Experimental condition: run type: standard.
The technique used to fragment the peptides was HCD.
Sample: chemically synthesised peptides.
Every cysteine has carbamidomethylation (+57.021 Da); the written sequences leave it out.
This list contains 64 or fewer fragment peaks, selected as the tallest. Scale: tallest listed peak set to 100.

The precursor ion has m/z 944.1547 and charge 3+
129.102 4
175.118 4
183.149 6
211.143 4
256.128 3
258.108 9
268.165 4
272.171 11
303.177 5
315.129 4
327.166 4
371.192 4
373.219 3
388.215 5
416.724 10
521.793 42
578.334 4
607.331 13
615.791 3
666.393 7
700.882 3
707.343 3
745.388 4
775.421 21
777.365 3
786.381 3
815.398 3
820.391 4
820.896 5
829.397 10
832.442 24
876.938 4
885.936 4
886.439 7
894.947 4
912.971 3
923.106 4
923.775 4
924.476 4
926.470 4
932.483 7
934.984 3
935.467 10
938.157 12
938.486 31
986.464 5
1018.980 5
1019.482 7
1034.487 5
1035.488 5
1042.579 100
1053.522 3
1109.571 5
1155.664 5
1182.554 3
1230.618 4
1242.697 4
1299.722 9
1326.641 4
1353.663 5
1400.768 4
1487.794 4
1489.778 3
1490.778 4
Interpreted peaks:
m/z 175.118: y1
m/z 272.171: y2
m/z 373.219: y3
m/z 607.331: y5
m/z 775.421: y7
m/z 388.215: y7^2
m/z 832.442: y8
m/z 416.724: y8^2
m/z 1042.579: y10
m/z 521.793: y10^2
m/z 1155.664: y11
m/z 578.334: y11^2
m/z 1242.697: y12
m/z 1299.722: y13
m/z 1400.768: y14
m/z 700.882: y14^2
m/z 1487.794: y15
m/z 1109.571: y21^2
m/z 258.108: b2
m/z 371.192: b3
m/z 615.791: b10^2
m/z 894.947: b16^2
m/z 924.476: b8-NH3
m/z 1053.522: b9-NH3
m/z 1326.641: b11-NH3
m/z 707.343: b12-NH3^2
m/z 829.397: b15-H2O^2
m/z 885.936: b16-H2O^2
m/z 938.157: parent-H2O^3
m/z 938.486: parent-NH3^3
m/z 183.149: LP-CO internal
m/z 211.143: LP internal
m/z 268.165: PLG internal
m/z 886.439: b16-H2O^2 iso1
ID: QELNKSLQECLSTGSLPLGPAPHTPR
Probability correct: 0.99
Mods: only the fixed ones | Formula: C121H200N36O40S | Calculated mass: 2829.4443 Da | Mass error: -0.7 ppm | Matched intensity: 74% | Backbone bonds with an ion: 16 of 25 | Observed mass: 2829.442 Da